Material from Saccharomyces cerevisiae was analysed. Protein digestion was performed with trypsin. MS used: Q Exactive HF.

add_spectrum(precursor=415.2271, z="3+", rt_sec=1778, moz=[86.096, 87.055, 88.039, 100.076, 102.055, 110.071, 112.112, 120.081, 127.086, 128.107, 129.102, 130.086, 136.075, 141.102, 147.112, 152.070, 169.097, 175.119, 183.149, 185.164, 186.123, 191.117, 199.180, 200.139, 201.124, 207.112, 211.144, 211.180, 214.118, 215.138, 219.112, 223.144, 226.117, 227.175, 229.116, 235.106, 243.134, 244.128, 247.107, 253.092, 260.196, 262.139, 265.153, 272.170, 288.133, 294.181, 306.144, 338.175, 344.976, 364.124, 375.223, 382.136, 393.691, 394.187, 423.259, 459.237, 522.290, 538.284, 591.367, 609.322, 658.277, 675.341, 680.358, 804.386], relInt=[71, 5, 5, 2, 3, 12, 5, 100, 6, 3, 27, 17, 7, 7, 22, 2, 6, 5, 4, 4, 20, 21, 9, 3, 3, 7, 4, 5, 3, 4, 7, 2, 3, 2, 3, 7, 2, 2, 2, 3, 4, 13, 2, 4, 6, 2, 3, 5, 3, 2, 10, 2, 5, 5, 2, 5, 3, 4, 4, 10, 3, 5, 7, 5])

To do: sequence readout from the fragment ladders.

Precursor: m/z 415.2271; charge: 3+; neutral mass: 1242.659 Da.

The y-ion series, read from the C-terminus, with a start of 19.018 (water plus a proton):
y1 147.112: +128.094 = K
y2 260.196: +113.084 = L/I
y3 423.259: +163.063 = Y
y4 538.284: +115.025 = D
y5 675.341: +137.057 = H
y6 804.386: +129.045 = E
Final y -> MH+: 439.28 = an unassigned stretch

So far the sequence reads [gap 439.28]EHDYLK, with masses in place of the unread parts. Each L may be isoleucine.

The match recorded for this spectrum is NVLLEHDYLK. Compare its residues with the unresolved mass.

439.28: NVLL, 439.279 by calculation
Peptide mass: 1242.661 Da (calculated).

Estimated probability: 99%
Peak annotations:
- 86.096: Imm-L/I
- 87.055: a1
- 88.039: Imm-D
- 102.055: Imm-E
- 110.071: Imm-H
- 129.102: y1-H2O
- 130.086: y1-NH3
- 136.075: Imm-Y
- 147.112: y1
- 186.123: a2
- 214.118: b2
- 260.196: y2
- 338.175: y5²⁺
- 364.124: int. EHD-H2O
- 382.136: int. EHD
- 393.691: y6-H2O²⁺
- 394.187: y6-NH3²⁺
- 423.259: y3
- 459.237: y7²⁺
- 538.284: y4
- 675.341: y5
- 804.386: y6